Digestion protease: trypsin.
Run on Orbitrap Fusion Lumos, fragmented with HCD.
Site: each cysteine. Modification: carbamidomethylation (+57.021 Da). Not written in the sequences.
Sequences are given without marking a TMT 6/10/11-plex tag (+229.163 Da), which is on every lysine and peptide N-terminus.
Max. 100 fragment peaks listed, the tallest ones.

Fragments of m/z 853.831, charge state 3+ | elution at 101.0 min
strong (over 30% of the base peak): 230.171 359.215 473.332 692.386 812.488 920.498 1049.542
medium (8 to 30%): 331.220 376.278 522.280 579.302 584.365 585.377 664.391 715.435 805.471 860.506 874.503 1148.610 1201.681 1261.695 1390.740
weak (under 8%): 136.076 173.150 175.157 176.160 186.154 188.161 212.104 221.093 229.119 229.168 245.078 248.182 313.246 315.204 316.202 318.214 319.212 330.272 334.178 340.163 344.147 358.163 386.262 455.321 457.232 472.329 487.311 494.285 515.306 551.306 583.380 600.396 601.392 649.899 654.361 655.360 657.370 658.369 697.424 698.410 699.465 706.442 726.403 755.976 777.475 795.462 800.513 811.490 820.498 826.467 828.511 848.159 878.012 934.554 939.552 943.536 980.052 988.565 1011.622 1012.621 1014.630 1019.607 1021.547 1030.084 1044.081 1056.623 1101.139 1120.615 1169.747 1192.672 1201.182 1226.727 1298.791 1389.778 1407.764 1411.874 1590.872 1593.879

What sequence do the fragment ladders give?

Precursor record: m/z 853.831 | charge 3+ | neutral mass 2558.471 Da.

y series, reading in from the C-terminus, initial value water plus a proton (19.018):
y1 376.278: +357.260 = K(+229.16)
y2 473.332: +97.054 = P
y3 601.392: +128.060 = Q
y4 715.435: +114.043 = N
y5 812.488: +97.053 = P
y6 1169.747: +357.259 = K(+229.16)
y7 1298.791: +129.044 = E
y8 1411.874: +113.083 = L/I
What remains between the final y ion and the whole peptide (MH+)? 1147.60 = a gap of unknown composition

b series, read from the N-terminus, starting from a proton (1.007):
b1 359.215: +358.208 = E with the terminal +229.16
b2 522.280: +163.065 = Y
b3 579.302: +57.022 = G
b4 692.386: +113.084 = L/I
b5 805.471: +113.085 = L/I
b6 920.498: +115.027 = D
b7 1049.542: +129.044 = E
b8 1148.610: +99.068 = V
b9 1261.695: +113.085 = L/I
b10 1390.740: +129.045 = E

The matching peptide is EYGLIDEVLEKPNQPK; 2558.456 Da is its calculated mass. Telling L from I takes more than these masses.

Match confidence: very strong, 99%
Annotated peaks: 230.171 [whole tag] | 473.332 [y2] | 812.488 [y5] | 920.498 [b6] | 692.386 [b4] | 359.215 [b1] | 1049.542 [b7] | 579.302 [b3] | 1148.610 [b8] | 805.471 [b5] | 331.220 [a1] | 664.391 [a4] | 522.280 [b2] | 874.503 [b11²⁺] | 585.377 [y6²⁺] | 376.278 [y1] | 1390.740 [b10] | 584.365 [y3-NH3] | 1261.695 [b9] | 715.435 [y4] | 601.392 [y3] | 494.285 [a2] | 795.462 [y5-NH3] | 820.498 [y10²⁺] | 487.311 [internal-EK] | 1021.547 [a7] | 340.163 [internal-PNQ] | 212.104 [internal-PN] | 649.899 [y7²⁺] | 583.380 [y3-H2O] | 1169.747 [y6] | 245.078 [internal-DE] | 697.424 [y4-H2O] | 811.490 [y10-H2O²⁺] | 848.159 [precursor-NH3³⁺] | 706.442 [y8²⁺] | 600.396 [internal-LEK] | 980.052 [b13²⁺] | 1044.081 [b14²⁺] | 1120.615 [a8] | 698.410 [y4-NH3] | 334.178 [internal-YGL] | 229.119 [internal-ID] | 777.475 [a5] | 755.976 [y9²⁺] | 1298.791 [y7] | 878.012 [y11²⁺] | 344.147 [internal-DEV] | 1411.874 [y8] | 358.163 [internal-IDE] | 455.321 [y2-H2O] | 934.554 [y12²⁺] | 1101.139 [y15²⁺] | 136.076 [imm(Y)] | 457.232 [internal-IDEV] | 1019.607 [y14²⁺] | 221.093 [internal-YG] | 551.306 [a3] | 699.465 [internal-VLEK]